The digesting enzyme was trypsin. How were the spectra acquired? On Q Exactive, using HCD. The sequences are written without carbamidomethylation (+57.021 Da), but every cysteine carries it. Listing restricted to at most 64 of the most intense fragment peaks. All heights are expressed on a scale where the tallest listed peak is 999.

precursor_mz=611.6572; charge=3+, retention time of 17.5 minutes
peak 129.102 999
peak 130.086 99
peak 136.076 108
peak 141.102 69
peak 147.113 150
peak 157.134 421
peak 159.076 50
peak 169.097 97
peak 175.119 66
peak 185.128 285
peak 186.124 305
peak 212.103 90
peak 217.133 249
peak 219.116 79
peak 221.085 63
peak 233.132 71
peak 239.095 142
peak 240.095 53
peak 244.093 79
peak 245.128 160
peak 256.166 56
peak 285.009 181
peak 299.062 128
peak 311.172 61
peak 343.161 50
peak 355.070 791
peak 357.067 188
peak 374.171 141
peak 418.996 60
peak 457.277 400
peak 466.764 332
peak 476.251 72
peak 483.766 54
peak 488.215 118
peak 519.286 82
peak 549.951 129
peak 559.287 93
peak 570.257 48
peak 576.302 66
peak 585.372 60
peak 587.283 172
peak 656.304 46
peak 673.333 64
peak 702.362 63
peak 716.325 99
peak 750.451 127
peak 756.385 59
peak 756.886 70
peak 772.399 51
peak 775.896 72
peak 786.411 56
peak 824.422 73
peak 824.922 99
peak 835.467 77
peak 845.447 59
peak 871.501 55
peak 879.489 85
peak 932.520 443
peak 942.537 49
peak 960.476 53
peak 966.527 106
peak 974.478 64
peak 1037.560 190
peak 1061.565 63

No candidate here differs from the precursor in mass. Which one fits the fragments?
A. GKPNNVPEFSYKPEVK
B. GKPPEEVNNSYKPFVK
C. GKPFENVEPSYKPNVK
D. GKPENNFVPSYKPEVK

Best fit: C
A count of matched b and y ions gives 4 for A, 4 for B, 14 for C and 4 for D.

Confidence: very strong
Explained peaks: 129.10 y1-H2O+; 932.52 y8+; 457.28 y4+; 466.76 y8++; 186.12 b2+; 587.28 int(PFENV); 147.11 y1+; 374.17 int(PFE); 549.95 y14+++; 488.22 int(PFEN); 136.08 imm Y; 824.92 y14++ 13C; 130.09 y1-NH3+; 716.33 int(PFENVE); 169.10 b2-NH3+; 559.29 b5+; 835.47 y7+; 824.42 y14++; 476.25 int(PSYK); 775.90 y13++; 673.33 b6+; 702.36 y12++; 1061.57 y9+; 311.17 int(PNV); 585.37 y5+; 772.40 b7+; 343.16 int(ENV); 656.30 b6-NH3+